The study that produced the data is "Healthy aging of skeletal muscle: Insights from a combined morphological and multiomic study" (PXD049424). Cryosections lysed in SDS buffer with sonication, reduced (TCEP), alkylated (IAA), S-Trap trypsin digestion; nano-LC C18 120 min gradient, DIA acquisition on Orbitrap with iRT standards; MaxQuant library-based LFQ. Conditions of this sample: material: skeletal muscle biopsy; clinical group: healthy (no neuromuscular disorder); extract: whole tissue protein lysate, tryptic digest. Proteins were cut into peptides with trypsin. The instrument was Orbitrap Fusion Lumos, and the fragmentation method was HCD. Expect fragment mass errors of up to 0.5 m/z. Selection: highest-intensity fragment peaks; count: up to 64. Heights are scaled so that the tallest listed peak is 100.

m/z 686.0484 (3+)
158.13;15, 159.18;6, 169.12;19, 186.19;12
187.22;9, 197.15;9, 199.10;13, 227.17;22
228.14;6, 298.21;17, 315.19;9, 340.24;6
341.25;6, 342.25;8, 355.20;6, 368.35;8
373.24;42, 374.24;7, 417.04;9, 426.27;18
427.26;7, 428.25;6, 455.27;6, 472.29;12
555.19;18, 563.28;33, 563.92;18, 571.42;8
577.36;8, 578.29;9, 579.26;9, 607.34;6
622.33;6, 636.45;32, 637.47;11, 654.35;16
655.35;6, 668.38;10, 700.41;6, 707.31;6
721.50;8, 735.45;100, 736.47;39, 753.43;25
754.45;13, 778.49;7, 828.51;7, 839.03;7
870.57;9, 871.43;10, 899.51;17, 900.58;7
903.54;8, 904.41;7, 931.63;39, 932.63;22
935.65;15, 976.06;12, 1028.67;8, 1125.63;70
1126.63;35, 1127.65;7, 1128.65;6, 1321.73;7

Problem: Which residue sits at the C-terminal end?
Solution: Lysine, symbol K.

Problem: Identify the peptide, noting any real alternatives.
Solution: KPEAPIVPVPEAQEVVPEK
How sure: 0.99

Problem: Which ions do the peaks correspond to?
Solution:
373.24,y3
472.29,y4
571.42,y5
700.41,y6
828.51,y7
899.51,y8
1125.63,y10
563.28,y10(2+)
1321.73,y12
426.27,b4
636.45,b6
735.45,b7
368.35,b7(2+)
417.04,b8(2+)
931.63,b9
1028.67,b10
579.26,b11(2+)
455.27,y4-NH3
374.24,y3+i
427.26,b4+i
637.47,b6+i
736.47,b7+i
900.58,y8+i
932.63,b9+i
1126.63,y10+i

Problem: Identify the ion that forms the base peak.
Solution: You are looking at b7 at m/z 735.45, which corresponds to the first 7 residues (KPEAPIV), charge 1+.

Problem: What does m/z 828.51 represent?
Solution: The peak at m/z 828.51 is y7: the last 7 residues (QEVVPEK), charge 1+.